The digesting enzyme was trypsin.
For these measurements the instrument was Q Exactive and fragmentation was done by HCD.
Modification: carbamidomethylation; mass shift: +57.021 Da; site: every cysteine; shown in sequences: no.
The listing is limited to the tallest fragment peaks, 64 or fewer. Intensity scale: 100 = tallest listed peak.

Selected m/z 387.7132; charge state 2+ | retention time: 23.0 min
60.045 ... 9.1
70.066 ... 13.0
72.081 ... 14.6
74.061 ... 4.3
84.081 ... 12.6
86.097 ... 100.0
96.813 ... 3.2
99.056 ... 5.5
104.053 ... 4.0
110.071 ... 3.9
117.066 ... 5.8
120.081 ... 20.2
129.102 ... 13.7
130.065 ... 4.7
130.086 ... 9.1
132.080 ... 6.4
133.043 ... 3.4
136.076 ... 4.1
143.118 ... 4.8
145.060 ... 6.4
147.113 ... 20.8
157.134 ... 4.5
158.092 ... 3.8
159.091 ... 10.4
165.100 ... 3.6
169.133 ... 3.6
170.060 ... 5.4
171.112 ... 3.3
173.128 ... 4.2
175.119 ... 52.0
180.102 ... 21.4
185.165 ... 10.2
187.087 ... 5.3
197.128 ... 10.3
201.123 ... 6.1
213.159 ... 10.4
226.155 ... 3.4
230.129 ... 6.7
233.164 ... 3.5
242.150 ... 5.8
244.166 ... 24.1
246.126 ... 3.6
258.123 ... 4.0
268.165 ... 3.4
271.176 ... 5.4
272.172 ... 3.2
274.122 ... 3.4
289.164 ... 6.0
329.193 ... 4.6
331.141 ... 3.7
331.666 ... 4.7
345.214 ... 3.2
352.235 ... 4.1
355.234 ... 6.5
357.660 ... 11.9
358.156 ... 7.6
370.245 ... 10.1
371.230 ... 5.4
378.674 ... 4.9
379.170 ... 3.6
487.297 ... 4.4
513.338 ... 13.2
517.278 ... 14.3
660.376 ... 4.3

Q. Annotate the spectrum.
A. y1 at 147.113; y2 at 244.166; y4 at 517.278; b2 at 145.060; y1-H2O at 129.102; y1-NH3 at 130.086; y2-H2O at 226.155; a1 at 60.045; a2 at 117.066; internal-GIC at 331.141; imm P at 70.066; imm K-NH3 at 84.081; imm L/I at 86.097; imm C(cam) at 133.043

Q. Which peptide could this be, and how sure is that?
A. SGICIPK [98%]

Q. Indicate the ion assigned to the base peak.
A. The ion imm L/I accounts for m/z 86.097: the immonium ion of leucine or isoleucine.

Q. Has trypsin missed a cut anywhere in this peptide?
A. No site was missed.

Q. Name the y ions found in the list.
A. y1, y2 and y4.